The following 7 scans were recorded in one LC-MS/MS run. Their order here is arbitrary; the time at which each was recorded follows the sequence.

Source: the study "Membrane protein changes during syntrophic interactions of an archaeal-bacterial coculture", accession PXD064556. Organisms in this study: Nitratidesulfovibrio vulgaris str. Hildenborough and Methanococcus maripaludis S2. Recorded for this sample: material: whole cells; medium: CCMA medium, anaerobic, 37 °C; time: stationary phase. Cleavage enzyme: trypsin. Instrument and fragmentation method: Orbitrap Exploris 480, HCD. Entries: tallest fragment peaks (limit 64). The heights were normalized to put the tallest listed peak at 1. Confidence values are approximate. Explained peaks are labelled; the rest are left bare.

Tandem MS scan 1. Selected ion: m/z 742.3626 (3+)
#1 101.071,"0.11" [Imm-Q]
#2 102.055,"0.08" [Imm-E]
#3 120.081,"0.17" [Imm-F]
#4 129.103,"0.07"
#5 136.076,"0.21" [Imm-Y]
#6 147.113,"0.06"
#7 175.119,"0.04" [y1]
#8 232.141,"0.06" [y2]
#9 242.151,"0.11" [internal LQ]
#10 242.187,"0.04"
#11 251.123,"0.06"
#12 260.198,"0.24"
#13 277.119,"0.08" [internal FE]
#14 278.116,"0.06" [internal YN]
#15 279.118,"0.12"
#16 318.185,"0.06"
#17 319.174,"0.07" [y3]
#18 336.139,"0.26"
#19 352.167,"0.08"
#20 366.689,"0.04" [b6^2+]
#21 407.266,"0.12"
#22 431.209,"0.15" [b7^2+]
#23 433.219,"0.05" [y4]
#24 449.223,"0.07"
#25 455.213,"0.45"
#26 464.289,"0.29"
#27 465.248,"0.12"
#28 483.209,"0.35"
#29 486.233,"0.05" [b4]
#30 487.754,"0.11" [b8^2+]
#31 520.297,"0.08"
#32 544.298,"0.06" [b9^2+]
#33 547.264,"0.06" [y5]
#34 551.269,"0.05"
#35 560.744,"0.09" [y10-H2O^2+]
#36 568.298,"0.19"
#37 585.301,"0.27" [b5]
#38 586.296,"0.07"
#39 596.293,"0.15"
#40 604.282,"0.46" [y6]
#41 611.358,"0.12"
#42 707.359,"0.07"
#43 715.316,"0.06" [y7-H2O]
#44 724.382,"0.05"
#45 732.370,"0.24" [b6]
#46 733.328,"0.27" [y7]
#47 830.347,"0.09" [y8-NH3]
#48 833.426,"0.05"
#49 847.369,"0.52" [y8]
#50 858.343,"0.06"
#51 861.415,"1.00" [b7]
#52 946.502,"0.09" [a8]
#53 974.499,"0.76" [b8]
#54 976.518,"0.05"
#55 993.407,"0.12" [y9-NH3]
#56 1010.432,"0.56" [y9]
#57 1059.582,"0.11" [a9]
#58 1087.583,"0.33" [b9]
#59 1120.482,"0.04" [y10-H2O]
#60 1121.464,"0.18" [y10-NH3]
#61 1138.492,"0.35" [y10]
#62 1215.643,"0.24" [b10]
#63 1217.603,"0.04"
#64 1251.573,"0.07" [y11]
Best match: RAEEVFELLQYNEGNNSGR
Assignment confidence: 99%
Eluted at 32.3 min

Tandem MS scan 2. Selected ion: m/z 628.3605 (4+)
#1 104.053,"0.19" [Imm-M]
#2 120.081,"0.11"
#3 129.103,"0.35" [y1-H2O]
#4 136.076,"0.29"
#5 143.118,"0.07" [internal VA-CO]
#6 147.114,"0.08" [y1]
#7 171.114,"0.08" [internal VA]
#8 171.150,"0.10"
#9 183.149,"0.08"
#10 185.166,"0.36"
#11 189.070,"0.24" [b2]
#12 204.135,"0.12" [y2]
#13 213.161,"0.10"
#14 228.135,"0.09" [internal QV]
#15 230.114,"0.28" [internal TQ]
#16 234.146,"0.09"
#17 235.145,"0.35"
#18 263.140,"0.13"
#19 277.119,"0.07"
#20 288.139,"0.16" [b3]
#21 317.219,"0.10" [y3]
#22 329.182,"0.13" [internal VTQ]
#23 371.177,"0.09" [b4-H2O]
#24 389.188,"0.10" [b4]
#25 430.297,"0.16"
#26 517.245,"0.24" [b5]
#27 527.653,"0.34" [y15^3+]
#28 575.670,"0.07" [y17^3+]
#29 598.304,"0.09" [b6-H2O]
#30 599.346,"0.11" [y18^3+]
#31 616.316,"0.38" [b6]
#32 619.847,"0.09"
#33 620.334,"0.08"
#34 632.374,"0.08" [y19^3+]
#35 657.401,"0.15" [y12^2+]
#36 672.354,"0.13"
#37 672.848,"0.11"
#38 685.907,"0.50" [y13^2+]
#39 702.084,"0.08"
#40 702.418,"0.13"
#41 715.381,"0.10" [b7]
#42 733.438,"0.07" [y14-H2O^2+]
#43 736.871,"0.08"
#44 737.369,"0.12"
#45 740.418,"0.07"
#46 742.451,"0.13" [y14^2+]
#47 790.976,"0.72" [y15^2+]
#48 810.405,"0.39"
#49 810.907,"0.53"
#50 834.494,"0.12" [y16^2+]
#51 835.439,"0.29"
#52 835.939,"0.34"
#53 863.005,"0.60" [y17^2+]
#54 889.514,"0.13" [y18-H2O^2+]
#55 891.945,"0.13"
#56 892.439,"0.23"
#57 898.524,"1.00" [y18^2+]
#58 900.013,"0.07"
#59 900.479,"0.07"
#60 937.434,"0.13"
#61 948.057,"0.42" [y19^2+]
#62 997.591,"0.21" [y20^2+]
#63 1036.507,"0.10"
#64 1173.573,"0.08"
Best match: MGVTQVVAGSPIGPNKDTSIKLIGK
Assignment confidence: 99%
Eluted at 27.5 min

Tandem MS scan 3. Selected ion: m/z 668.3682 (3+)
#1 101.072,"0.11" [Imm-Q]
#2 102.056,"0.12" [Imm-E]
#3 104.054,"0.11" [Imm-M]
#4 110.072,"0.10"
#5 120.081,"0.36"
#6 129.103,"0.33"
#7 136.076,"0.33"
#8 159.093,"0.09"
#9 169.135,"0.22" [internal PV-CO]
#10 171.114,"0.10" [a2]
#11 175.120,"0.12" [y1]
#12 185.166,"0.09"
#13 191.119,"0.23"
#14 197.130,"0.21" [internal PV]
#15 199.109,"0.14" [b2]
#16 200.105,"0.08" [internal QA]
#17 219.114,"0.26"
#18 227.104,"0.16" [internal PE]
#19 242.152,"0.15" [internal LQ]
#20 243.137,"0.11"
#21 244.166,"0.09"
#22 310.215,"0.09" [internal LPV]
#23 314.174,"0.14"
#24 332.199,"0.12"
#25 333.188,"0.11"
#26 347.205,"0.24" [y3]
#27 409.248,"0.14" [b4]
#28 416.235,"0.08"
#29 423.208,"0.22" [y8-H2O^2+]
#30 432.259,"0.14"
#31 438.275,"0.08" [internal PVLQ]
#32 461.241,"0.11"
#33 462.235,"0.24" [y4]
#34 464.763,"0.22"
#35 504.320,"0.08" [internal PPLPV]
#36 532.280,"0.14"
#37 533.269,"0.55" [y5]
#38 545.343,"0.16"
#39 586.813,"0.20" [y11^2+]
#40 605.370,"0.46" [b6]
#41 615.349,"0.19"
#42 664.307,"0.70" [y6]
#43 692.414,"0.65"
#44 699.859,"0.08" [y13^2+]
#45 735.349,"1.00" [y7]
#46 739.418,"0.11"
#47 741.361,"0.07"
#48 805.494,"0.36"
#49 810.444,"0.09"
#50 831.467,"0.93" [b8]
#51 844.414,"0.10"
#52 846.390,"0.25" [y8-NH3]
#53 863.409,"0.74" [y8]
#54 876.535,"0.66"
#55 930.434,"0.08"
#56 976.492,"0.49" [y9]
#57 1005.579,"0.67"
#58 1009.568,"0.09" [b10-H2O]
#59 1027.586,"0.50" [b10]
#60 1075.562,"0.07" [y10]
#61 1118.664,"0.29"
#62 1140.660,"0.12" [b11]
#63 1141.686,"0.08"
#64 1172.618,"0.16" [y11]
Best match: TPPLPVPEPVLQAMADATR
Assignment confidence: 90%
Probable second peptide in the scan: AFIEAIFLVSAR (2+, m/z 668.89): b2 219.114, b3 332.199, y3 333.188, y4 432.259, b4 461.241, b5 532.280, y5 545.343, y6 692.414, y7 805.494, y8 876.535, y9 1005.579, y10 1118.664
Eluted at 47.1 min

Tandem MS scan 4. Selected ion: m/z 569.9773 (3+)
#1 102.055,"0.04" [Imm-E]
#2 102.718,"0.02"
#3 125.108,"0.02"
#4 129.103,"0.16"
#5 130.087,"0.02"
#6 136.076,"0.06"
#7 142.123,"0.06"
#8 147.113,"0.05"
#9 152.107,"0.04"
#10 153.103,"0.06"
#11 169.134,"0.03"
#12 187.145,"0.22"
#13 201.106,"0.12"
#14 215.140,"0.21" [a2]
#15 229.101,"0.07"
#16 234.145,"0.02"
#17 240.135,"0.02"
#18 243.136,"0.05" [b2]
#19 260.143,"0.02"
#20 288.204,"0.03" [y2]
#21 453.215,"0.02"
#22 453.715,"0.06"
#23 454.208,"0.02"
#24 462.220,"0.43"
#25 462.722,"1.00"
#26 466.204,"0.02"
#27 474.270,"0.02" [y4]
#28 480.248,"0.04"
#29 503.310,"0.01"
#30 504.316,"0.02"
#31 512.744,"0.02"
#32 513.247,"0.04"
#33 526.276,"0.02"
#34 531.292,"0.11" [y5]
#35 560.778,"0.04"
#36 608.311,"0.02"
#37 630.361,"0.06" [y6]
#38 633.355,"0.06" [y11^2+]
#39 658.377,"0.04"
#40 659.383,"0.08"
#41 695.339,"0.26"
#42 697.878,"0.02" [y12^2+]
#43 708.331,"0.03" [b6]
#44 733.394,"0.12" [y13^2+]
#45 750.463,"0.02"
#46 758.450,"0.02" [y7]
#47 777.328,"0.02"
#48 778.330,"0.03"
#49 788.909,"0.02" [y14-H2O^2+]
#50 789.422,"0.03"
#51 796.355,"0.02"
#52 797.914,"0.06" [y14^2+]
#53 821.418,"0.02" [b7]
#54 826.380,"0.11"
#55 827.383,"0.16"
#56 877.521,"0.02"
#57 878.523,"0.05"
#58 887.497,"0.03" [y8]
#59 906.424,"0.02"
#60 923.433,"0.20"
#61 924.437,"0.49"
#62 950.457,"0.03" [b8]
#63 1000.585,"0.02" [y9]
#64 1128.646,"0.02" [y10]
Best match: LEAEHQIEKVGGELR
Assignment confidence: 99%
Probable second peptide in the scan: LTPMSQGFEK (2+, m/z 569.29): y1 147.113, y4 480.248, y5 608.311, y6 695.339, y7 826.380, y8 923.433
Eluted at 19.3 min

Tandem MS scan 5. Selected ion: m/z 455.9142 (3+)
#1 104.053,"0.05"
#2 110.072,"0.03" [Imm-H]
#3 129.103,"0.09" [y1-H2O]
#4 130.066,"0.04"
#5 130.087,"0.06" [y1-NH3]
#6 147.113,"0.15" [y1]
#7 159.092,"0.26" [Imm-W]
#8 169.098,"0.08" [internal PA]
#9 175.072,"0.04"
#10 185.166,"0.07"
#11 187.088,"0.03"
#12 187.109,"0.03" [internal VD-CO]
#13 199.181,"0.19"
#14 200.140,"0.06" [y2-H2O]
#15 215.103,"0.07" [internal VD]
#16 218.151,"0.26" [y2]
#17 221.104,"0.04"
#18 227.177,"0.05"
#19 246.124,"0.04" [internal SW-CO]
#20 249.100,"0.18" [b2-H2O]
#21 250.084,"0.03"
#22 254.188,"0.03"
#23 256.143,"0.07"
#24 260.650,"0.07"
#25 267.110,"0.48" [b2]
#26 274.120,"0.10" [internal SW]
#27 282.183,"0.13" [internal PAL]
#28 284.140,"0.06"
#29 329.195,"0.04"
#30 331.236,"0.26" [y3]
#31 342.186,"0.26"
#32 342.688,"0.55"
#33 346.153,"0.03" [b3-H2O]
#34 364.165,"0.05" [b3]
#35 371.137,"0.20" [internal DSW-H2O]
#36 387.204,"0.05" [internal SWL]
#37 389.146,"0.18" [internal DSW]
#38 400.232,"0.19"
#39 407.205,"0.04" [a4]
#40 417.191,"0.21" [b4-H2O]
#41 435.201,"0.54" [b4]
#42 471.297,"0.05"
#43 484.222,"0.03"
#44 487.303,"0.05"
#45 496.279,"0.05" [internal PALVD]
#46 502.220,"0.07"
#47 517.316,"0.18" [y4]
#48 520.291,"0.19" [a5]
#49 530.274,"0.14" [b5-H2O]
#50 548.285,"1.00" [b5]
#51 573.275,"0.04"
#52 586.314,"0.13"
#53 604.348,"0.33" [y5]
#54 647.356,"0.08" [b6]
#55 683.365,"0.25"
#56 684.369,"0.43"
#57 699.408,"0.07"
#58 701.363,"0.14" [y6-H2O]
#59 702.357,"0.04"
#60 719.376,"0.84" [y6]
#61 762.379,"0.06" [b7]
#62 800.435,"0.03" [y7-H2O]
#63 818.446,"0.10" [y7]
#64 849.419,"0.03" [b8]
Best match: EHPALVDSWLAK
Assignment confidence: 99%
Probable second peptide in the scan: LLPWAGPR (2+, m/z 455.27): b2 227.177, y3 329.195, y4 400.232, y5 586.314, y6 683.365
Eluted at 28.5 min

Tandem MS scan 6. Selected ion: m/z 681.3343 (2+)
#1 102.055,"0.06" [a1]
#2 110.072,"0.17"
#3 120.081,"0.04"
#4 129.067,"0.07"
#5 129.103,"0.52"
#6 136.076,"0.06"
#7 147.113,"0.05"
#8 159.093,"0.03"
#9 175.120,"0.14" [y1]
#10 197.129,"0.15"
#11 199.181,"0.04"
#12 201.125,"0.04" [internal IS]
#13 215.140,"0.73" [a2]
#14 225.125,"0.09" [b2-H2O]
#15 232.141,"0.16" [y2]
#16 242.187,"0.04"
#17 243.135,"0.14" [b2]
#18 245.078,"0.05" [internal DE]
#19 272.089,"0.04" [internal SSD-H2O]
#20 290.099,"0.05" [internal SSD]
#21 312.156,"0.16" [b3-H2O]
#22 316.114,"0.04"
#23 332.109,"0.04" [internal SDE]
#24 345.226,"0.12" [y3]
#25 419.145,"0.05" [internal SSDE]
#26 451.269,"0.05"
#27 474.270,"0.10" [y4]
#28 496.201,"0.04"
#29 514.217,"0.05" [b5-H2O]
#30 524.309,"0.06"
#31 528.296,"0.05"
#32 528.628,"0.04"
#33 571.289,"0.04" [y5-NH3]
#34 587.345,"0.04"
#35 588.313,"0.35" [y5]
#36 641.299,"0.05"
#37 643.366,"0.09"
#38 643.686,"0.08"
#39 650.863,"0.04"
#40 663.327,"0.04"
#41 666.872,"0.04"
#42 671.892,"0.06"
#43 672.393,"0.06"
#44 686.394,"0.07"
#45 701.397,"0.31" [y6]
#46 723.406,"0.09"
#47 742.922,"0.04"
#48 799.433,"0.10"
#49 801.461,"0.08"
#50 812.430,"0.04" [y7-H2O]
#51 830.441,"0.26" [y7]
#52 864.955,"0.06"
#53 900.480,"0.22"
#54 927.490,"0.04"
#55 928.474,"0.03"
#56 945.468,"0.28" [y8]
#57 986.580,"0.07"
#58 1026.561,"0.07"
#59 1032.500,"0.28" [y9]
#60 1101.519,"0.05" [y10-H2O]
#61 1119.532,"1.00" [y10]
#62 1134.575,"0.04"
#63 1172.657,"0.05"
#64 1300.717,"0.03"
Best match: EISSDELNELGR
Assignment confidence: 99%
Eluted at 24.9 min

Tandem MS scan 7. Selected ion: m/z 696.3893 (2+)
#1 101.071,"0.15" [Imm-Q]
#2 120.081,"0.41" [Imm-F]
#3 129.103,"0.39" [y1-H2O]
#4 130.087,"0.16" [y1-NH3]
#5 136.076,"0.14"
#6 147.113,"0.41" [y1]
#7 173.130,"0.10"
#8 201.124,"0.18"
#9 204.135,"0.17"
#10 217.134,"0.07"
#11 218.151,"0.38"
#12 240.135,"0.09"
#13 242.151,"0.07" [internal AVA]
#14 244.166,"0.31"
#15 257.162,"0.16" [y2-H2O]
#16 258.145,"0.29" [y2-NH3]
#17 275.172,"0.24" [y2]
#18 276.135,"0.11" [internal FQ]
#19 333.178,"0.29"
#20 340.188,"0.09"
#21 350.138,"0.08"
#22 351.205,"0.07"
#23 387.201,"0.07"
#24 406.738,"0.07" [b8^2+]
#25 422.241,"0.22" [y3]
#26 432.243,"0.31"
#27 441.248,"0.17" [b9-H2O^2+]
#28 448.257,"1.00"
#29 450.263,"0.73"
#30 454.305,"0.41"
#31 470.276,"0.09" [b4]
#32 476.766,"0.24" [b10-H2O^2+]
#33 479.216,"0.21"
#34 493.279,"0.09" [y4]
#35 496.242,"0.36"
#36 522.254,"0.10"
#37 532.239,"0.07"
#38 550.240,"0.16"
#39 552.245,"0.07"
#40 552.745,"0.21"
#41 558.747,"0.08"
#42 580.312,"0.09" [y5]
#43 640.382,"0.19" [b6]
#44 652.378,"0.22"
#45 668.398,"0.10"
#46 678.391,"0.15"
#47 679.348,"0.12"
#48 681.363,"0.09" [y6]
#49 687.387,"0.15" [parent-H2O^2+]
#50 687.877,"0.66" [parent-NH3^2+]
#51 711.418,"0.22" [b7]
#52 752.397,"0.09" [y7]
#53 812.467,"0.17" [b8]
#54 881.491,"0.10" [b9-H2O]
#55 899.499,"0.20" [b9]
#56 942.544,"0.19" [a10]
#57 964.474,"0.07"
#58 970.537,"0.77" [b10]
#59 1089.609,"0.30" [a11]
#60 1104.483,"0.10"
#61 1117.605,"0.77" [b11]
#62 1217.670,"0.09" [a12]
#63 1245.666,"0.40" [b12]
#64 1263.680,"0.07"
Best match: RLAEAVATSAFQK
Assignment confidence: 99%
Eluted at 18.3 min